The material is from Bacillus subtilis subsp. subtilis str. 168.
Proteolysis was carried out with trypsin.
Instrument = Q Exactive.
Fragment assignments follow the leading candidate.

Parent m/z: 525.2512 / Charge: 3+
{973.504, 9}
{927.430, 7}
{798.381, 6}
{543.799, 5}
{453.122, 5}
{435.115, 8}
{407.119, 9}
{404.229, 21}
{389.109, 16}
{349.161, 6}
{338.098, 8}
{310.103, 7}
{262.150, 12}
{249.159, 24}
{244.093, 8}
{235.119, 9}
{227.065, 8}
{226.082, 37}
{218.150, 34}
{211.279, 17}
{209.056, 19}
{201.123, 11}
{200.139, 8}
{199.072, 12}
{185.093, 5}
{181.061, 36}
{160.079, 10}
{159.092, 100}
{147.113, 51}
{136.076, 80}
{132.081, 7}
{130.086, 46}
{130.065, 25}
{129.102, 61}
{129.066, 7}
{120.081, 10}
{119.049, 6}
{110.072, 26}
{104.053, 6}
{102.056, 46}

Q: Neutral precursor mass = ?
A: The expression (m/z − 1.00728) × 3 evaluates to 1572.732 Da.

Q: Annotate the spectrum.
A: 159.092 -> imm(W) | 129.102 -> y1-H2O+ | 147.113 -> y1+ | 102.056 -> a1+ | 130.086 -> y1-NH3+ | 226.082 -> b2-H2O+ | 218.150 -> y2+ | 110.072 -> imm(H) | 404.229 -> y3+ | 201.123 -> y2-NH3+ | 120.081 -> imm(F) | 973.504 -> y7+ | 244.093 -> b2+ | 200.139 -> y2-H2O+ | 227.065 -> b2-NH3+ | 543.799 -> y8++

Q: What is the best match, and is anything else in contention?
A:
  ENEDIFREHWAK [secure, 99%]

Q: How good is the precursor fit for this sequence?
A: The calculated m/z comes out at 525.2513, for an error of -0.2 ppm.